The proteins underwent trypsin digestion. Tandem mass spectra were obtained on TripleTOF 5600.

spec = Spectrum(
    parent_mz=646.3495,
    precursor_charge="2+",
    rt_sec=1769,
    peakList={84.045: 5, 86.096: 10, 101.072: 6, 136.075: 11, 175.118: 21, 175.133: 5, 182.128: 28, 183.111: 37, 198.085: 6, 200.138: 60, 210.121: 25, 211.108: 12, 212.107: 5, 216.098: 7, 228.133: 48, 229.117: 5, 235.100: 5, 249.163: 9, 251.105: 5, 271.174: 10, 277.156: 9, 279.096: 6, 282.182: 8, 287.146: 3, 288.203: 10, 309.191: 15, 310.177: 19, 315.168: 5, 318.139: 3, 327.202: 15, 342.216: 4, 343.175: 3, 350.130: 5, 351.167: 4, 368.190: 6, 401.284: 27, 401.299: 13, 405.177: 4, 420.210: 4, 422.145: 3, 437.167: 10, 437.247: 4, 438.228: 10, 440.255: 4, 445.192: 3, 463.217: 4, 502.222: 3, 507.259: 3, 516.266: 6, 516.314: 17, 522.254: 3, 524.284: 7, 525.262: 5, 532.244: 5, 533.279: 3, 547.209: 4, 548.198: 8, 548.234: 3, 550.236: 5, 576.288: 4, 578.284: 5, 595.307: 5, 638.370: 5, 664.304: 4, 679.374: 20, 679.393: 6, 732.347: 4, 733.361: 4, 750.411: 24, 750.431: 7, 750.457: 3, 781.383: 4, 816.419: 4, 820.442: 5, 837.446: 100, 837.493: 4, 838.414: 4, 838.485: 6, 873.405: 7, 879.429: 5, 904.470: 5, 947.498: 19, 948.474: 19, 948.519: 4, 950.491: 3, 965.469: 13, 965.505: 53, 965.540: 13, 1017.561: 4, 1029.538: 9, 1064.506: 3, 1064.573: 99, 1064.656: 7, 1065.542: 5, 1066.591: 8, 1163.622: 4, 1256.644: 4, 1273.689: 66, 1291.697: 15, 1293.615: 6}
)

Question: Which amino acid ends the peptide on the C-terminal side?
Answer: Residue: arginine (R).

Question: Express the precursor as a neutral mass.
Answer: A neutral mass of 1290.684 Da follows from (m/z − 1.00728) × 2.

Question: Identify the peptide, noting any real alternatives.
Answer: QVVQSAYDIIR (0.99)

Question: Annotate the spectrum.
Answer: Imm-Q-NH3 = 84.045; Imm-L/I = 86.096; a1 = 101.072; Imm-Y = 136.075; y1 = 175.118; QS-H2O internal = 198.085; a2 = 200.138; b2-H2O = 210.121; b2-NH3 = 211.108; QS internal = 216.098; b2 = 228.133; DI internal = 229.117; y2-NH3 = 271.174; YD internal = 279.096; y2 = 288.203; b3-H2O = 309.191; b3-NH3 = 310.177; VQS internal = 315.168; b3 = 327.202; y3 = 401.284; SAYD internal = 437.167; b4-H2O = 437.247; b4-NH3 = 438.228; AYDI internal = 463.217; y4 = 516.314; b5-H2O = 524.284; b5-NH3 = 525.262; y5 = 679.374; y6 = 750.411; y7 = 837.446; b8-H2O = 873.405; y8-H2O = 947.498; y8-NH3 = 948.474; y8 = 965.505; y9 = 1064.573; y10 = 1163.622; prec = 1291.697

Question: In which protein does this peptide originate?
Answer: L-lactate dehydrogenase (MS3_00004082, A0A922S3Q3), residues 233 to 243; number of other genes with the same peptide: 2.

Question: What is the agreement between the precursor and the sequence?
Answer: The mass error is -6.8 ppm, as the calculated m/z is 646.3539.

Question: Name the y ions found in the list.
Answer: y1, y2, y3, y4, y5, y6, y7, y8, y9 and y10.

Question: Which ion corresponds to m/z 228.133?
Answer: m/z 228.133 is identified as b2, representing the first 2 residues (QV), charge 1+.